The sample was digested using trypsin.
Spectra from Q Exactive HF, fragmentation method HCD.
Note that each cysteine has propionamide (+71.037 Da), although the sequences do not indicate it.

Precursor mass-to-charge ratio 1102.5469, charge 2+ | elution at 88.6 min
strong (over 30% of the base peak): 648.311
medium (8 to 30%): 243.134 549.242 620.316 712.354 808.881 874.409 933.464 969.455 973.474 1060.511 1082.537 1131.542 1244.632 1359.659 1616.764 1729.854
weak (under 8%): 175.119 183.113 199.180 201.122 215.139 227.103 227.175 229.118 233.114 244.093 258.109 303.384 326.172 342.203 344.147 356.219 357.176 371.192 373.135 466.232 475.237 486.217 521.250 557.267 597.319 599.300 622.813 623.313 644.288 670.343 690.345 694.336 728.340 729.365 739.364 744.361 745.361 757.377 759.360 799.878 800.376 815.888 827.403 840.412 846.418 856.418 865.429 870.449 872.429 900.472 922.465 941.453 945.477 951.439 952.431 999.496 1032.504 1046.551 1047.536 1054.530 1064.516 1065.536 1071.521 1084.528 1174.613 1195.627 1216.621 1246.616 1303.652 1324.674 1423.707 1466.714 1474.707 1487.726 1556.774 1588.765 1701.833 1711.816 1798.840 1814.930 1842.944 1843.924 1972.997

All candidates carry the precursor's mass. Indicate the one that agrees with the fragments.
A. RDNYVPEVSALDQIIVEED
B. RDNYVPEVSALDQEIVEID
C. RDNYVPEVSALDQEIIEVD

Answer: C

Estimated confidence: confident
Marked peaks: {"648.311": "b5", "973.474": "b8", "620.316": "a5", "808.881": "b14^2", "1244.632": "b11", "1359.659": "b12", "1616.764": "b14", "874.409": "b7", "1131.542": "b10", "1729.854": "b15", "243.134": "int. EI", "1060.511": "b9", "549.242": "b4", "557.267": "b10-H2O^2", "1842.944": "b16", "233.114": "y2", "486.217": "int. LDQE", "227.103": "int. PE", "1487.726": "b13", "373.135": "int. DQE", "258.109": "int. QE", "356.219": "int. EII", "846.418": "a7", "326.172": "int. VPE", "865.429": "b15^2", "1814.930": "a16", "945.477": "a8", "201.122": "int. EV-CO", "229.118": "int. EV", "800.376": "b14-NH3^2", "745.361": "b6", "215.139": "int. EI-CO", "856.418": "b15-H2O^2", "475.237": "y4", "227.175": "int. II", "371.192": "int. QEI", "623.313": "b11^2 M+1", "244.093": "int. DQ", "1556.774": "y14", "622.813": "b11^2", "728.340": "b6-NH3", "199.180": "int. II-CO", "521.250": "a4", "342.203": "int. IEV", "1588.765": "a14", "344.147": "y3-H2O", "799.878": "b14-H2O^2", "1711.816": "b15-H2O", "827.403": "y7-H2O", "357.176": "int. LDQ", "744.361": "b13^2"}